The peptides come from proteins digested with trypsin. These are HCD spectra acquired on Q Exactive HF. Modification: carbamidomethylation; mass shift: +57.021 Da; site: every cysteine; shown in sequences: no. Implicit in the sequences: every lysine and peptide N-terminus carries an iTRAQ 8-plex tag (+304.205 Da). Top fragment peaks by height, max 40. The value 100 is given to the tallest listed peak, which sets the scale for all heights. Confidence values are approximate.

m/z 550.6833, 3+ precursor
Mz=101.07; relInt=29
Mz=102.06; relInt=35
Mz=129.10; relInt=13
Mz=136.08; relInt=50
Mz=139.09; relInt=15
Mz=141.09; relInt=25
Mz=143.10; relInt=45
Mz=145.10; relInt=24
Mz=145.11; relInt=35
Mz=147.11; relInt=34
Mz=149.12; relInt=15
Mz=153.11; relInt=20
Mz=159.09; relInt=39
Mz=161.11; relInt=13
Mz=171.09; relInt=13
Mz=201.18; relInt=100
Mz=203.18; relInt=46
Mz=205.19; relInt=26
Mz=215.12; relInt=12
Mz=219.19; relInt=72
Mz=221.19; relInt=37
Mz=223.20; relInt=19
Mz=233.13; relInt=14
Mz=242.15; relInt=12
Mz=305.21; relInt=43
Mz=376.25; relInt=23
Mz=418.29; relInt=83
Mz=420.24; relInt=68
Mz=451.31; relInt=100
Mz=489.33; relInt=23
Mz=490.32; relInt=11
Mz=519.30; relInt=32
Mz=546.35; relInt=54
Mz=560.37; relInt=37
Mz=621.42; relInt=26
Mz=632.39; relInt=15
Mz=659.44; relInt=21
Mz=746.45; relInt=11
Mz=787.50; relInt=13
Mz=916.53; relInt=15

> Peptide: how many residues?
Its length is 9 residues.

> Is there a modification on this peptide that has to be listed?
No, there is none to report.

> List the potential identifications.
LQLQELGLK (prob. 0.99)

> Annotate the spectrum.
101.07: imm Q, 102.06: imm E, 305.21: whole tag, 418.29: b1, 451.31: y1, 546.35: b2, 621.42: y3, 659.44: b3, 787.50: b4, 916.53: b5

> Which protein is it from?
Uncharacterized protein (MAE_47310, B0JUV5), residues 352 to 360.

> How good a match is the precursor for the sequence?
-3.4 ppm, based on a calculated m/z of 550.6852.

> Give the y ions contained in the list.
y1 and y3.

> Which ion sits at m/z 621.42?
m/z 621.42 represents y3, namely the last 3 residues (GLK), charge 1+.